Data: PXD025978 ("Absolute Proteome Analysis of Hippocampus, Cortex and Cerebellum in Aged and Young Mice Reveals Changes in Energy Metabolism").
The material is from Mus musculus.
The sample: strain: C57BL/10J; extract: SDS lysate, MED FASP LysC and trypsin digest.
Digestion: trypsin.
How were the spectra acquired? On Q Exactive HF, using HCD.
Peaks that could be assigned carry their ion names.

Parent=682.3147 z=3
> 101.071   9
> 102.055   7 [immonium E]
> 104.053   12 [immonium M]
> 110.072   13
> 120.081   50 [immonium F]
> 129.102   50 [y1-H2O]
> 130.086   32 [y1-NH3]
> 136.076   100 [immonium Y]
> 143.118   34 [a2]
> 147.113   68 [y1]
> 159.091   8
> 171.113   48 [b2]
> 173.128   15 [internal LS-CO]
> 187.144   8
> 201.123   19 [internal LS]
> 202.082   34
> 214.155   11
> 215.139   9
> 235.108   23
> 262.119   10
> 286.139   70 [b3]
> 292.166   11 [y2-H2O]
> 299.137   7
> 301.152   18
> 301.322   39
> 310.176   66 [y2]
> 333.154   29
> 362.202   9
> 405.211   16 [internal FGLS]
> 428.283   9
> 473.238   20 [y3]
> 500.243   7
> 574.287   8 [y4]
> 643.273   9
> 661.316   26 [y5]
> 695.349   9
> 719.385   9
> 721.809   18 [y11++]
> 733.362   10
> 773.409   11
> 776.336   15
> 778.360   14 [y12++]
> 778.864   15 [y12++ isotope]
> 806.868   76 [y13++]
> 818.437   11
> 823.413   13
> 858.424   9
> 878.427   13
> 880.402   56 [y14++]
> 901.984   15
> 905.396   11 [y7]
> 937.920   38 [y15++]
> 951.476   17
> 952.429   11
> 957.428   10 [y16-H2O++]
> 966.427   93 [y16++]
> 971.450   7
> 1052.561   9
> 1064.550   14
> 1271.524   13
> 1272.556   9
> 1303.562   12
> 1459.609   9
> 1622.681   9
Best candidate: LGDFGLSRYMEDSTYYK, secure
Precursor mass error: -1.2 ppm
Intensity explained: 68%
Backbone bonds with an ion: 12 of 16
Protein: Focal adhesion kinase 1 (Ptk2, P34152)
Observed mass: 2043.922 Da
Stretches of unproven order: S7-M10, E11-D12